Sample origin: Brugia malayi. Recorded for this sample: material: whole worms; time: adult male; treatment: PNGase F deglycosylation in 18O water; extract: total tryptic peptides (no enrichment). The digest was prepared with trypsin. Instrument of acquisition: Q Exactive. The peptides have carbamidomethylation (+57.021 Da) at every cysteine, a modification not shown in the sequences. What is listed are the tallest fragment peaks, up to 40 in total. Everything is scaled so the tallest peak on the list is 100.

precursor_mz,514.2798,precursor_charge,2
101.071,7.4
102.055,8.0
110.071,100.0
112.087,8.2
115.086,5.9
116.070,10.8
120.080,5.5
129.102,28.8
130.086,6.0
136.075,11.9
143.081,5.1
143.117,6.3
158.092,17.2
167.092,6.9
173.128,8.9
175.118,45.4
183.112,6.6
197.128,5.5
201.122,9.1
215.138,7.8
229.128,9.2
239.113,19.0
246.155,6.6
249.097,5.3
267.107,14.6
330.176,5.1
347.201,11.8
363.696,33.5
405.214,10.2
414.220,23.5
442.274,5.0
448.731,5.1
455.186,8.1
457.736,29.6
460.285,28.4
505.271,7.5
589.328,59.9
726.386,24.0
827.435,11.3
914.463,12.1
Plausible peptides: {"ISTHELTAR": "secure"}
Mods: none | Elemental formula: C43H74N14O15 | Calculated mass: 1026.5458 Da | Intensity explained: 85% | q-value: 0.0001 | Order not fixed by the main ion series: none
Peaks accounted for:
* 102.055 = Imm-E
* 110.071 = Imm-H
* 112.087 = Imm-R-17
* 158.092 = y1-17
* 173.128 = a2
* 175.118 = y1
* 183.112 = b2-18
* 197.128 = int. LT-18
* 201.122 = b2
* 215.138 = int. LT
* 229.128 = y2-17
* 239.113 = int. TH
* 246.155 = y2
* 249.097 = int. HE-18
* 267.107 = int. HE
* 330.176 = y3-17
* 347.201 = y3
* 363.696 = y6^2
* 405.214 = y7-18^2
* 414.220 = y7^2
* 442.274 = y4-18
* 448.731 = y8-18^2
* 455.186 = int. STHE
* 457.736 = y8^2
* 460.285 = y4
* 505.271 = p-18^2
* 589.328 = y5
* 726.386 = y6
* 827.435 = y7
* 914.463 = y8